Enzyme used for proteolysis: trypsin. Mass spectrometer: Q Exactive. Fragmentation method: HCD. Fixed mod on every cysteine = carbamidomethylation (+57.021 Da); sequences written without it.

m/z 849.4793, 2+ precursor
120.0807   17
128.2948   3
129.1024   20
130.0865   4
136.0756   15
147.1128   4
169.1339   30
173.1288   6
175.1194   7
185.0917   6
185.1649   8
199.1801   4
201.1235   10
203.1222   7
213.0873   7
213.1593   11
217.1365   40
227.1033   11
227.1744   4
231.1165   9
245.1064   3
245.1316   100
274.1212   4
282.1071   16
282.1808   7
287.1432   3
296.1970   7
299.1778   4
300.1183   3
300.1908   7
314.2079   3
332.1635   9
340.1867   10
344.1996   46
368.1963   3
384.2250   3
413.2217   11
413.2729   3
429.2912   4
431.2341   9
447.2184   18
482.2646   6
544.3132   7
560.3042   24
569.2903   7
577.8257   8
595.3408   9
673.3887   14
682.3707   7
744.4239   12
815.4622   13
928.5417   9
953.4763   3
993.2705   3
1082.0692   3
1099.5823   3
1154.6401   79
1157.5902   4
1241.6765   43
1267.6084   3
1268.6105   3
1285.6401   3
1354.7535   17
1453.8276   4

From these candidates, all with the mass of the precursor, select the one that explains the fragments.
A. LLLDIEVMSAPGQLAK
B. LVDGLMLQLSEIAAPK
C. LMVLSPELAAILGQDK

The peptide is LMVLSPELAAILGQDK (C).

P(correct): 99%
Fragment assignments: [(129.1024, "y1-H2O"), (130.0865, "y1-NH3"), (147.1128, "y1"), (173.1288, "int. LS-CO"), (185.0917, "int. SP"), (185.1649, "int. VL-CO"), (199.1801, "int. IL-CO"), (201.1235, "int. LS"), (203.1222, "int. MV-CO"), (213.1593, "int. VL"), (217.1365, "a2"), (227.1033, "int. PE"), (227.1744, "int. IL"), (231.1165, "int. MV"), (245.1316, "b2"), (282.1808, "int. VLS-H2O"), (300.1908, "int. VLS"), (340.1867, "int. PEL"), (344.1996, "b3"), (431.2341, "int. MVLS"), (447.2184, "y4"), (544.3132, "b5"), (560.3042, "y5"), (577.8257, "y11^2"), (595.3408, "int. PELAAI"), (673.3887, "y6"), (744.4239, "y7"), (815.4622, "y8"), (928.5417, "y9"), (1154.6401, "y11"), (1241.6765, "y12"), (1354.7535, "y13"), (1453.8276, "y14")]